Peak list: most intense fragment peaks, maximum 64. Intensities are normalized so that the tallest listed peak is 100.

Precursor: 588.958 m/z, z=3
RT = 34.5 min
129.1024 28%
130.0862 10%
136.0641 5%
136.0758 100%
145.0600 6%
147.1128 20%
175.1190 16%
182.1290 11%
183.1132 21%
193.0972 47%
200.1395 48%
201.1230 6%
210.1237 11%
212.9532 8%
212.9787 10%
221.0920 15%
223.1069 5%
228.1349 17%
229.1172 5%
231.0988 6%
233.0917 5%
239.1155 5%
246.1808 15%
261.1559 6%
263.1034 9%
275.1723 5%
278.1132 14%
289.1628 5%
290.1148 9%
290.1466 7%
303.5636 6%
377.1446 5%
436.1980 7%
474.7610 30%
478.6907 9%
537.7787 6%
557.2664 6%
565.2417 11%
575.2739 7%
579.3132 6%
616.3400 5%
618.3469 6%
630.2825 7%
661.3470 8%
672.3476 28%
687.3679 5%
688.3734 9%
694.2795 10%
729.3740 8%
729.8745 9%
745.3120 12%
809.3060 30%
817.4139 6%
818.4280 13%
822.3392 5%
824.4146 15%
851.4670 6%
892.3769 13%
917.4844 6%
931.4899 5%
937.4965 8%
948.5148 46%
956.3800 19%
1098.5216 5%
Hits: {"GSYNPATHIYTAQDVK": "near certain"}
Modifications: none
Monoisotopic mass: 1763.8479 Da
Bond coverage: 9 of 15
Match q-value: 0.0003
Protein match: Beta-hexosaminidase subunit alpha (HEXA, Q0V8R6)
Protein positions: 225-240
Taxon: Bos taurus
Measured neutral mass: 1763.852 Da
Order taken from the database: G1-S2, P5-T7, T11-D14
Explained peaks: y(1)-H2O at 129.1024, y(1)-NH3 at 130.0862, imm(Y) at 136.0758, b(2) at 145.0600, y(1) at 147.1128, y(2) at 246.1808, b(3)-H2O at 290.1148, y(9)^2+ at 537.7787, b(12)-NH3^2+ at 630.2825, y(6) at 661.3470, y(12)^2+ at 672.3476, y(13)^2+ at 729.3740, y(13)^2+ isotope at 729.8745, y(7) at 824.4146, y(8) at 937.4965
Likely co-fragmented peptide: GYFDEEM[+15.9949]NR (2+), giving y(1) at 175.1190, b(2) at 221.0920, y(2) at 289.1628, y(3) at 436.1980, y(4) at 565.2417, y(5) at 694.2795, y(6) at 809.3060, y(7) at 956.3800

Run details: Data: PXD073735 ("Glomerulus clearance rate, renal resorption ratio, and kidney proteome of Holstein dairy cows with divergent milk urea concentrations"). This one is from Bos taurus. Sample details: strain: German Holstein; material: kidney cortex and medulla; medium: total mixed ration, 15% crude protein. Digestion of the proteins employed trypsin. Spectrometer: Q Exactive HF.